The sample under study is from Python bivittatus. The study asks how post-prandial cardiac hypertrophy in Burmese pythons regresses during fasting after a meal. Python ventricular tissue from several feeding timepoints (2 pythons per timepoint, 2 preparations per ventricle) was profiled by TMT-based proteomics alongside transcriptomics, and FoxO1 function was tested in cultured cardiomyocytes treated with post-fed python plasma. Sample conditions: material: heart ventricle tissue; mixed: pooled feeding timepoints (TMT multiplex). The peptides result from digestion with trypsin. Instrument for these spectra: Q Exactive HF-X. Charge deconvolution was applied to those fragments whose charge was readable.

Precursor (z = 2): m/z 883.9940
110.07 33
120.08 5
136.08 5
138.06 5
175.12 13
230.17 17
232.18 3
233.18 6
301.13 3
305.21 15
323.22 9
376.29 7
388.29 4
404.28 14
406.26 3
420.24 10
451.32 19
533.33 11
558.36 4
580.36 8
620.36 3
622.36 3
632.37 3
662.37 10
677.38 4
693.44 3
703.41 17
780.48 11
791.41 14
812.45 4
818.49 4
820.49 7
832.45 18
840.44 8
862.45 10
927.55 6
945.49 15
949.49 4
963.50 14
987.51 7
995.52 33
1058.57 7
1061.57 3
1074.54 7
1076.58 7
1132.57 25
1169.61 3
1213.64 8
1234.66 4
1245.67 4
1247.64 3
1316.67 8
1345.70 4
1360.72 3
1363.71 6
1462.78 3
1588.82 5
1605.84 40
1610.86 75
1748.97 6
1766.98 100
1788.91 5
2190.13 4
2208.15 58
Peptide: [TMTpro]-VESGYFSLEK[TMTpro]
Estimated probability: 99%
Modified residues: a TMTpro tag on the N-terminus and a TMTpro tag on K10
Formula: C69[13C]14H129N13[15N]4O24
Theoretical neutral mass: 1765.9747 Da
Explained intensity: 34%
Backbone bonds with an ion: 9 of 9
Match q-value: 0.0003
Organism: Python bivittatus
Annotation:
* 120.08 = immonium F
* 136.08 = immonium Y
* 305.21 = whole tag
* 376.29 = a1
* 404.28 = b1
* 451.32 = y1
* 533.33 = b2
* 580.36 = y2
* 620.36 = b3
* 677.38 = b4
* 693.44 = y3
* 780.48 = y4
* 812.45 = a5
* 840.44 = b5
* 927.55 = y5
* 987.51 = b6
* 1074.54 = b7
* 1169.61 = b8-H2O
* 1234.66 = y8
* 1316.67 = b9
* 1345.70 = y9-H2O
* 1363.71 = y9
* 1766.98 = parent